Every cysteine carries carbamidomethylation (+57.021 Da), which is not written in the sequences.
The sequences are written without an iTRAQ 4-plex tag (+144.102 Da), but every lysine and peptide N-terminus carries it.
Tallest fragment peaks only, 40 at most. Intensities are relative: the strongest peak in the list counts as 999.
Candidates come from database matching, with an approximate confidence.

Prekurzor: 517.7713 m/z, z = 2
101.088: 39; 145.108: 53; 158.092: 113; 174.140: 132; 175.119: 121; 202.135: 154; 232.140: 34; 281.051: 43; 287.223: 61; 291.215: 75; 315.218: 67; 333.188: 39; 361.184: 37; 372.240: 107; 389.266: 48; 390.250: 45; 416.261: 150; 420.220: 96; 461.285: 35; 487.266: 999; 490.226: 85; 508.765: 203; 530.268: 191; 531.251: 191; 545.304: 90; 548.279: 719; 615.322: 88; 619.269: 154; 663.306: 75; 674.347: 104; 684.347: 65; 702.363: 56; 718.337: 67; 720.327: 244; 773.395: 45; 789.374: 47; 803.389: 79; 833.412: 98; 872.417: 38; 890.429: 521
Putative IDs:
- GLGDQSASR [almost certain]
PTMs: only the fixed ones | Elemental formula: C38[13C]3H71N14[15N]O16 | Theoretical neutral mass: 1033.5274 Da | Intensity explained: 64% | Cleavages seen: 8 of 8 | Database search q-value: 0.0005 | Protein: Sorbin and SH3 domain-containing protein 2 (SORBS2, O94875) | Location: 268-276 | Taxon: Homo sapiens | Observed mass: 1033.528 Da | Order not fixed by the main ion series: none
Fragment matches: 175.119 y1, 333.188 y3, 420.220 y4, 548.279 y5, 663.306 y6, 720.327 y7, 833.412 y8, 315.218 b2, 372.240 b3, 487.266 b4, 615.322 b5, 773.395 b7, 158.092 y1-NH3, 530.268 y5-H2O, 531.251 y5-NH3, 684.347 b6-H2O, 287.223 a2, 508.765 p-H2O 2+, 145.108 cleaved tag

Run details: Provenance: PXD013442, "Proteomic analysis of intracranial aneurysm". Organism of origin: Homo sapiens. Conditions of this sample: material: brain vessel tissue; groups in itraq mix: control and three intracranial aneurysm subgroups (pooled). Digestion of the proteins employed trypsin. Peptides were fragmented with HCD and the spectra were recorded on LTQ Orbitrap.